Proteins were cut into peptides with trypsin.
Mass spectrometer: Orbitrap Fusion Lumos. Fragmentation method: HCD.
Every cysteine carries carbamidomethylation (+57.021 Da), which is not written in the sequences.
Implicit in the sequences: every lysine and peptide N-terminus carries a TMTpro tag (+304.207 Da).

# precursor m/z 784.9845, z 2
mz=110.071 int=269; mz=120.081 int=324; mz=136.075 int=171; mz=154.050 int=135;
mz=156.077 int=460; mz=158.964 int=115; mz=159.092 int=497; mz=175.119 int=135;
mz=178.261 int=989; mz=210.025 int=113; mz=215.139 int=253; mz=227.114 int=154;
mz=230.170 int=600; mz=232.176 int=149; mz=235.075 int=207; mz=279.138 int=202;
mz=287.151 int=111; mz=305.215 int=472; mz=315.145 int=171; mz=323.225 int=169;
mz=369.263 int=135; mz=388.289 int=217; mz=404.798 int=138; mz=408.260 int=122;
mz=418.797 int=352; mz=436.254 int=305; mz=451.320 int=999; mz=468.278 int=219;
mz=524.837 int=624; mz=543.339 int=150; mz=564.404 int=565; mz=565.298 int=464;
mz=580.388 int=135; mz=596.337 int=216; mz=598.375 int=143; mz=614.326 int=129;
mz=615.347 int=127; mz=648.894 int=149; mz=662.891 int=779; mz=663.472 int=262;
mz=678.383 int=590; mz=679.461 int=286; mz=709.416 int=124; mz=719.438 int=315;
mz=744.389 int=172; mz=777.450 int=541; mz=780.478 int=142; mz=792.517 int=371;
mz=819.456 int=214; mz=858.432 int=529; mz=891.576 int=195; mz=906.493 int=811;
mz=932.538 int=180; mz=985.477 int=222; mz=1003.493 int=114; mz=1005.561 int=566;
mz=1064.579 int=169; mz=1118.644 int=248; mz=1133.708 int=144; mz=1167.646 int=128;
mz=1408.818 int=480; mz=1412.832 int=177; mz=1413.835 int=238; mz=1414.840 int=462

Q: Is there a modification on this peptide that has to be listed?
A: No modifications to list.

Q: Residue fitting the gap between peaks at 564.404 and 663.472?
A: Measured gap 99.068 versus residue mass 99.068: a match to valine (V).

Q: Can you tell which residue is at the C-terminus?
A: K, lysine.

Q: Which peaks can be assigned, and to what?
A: y1 +K at 451.320 | y2 +L at 564.404 | y3 +V at 663.472 | y4 +E at 792.517 | y5 +V at 891.576 | y7 +EL at 1133.708 | b1 +M at 436.254 | b2 +E at 565.298 | b3 +L at 678.383 | b4 +V at 777.450 | b5 +E at 906.493 | b6 +V at 1005.561 | b7 +L at 1118.644 | a1 at 408.260 | whole tag at 305.215

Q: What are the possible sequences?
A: MELVEVLK
Est. probability: 0.99

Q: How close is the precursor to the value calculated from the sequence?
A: Theoretical m/z 784.9825; mass error +2.5 ppm.

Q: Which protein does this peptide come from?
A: NADH dehydrogenase [ubiquinone] 1 alpha subcomplex subunit 12 (Ndufa12, Q7TMF3), residues 1 to 8.

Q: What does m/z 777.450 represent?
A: Identity of m/z 777.450: b4 - the first 4 residues (MELV), charge 1+.

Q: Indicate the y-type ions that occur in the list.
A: y1, y2, y3, y4, y5 and y7.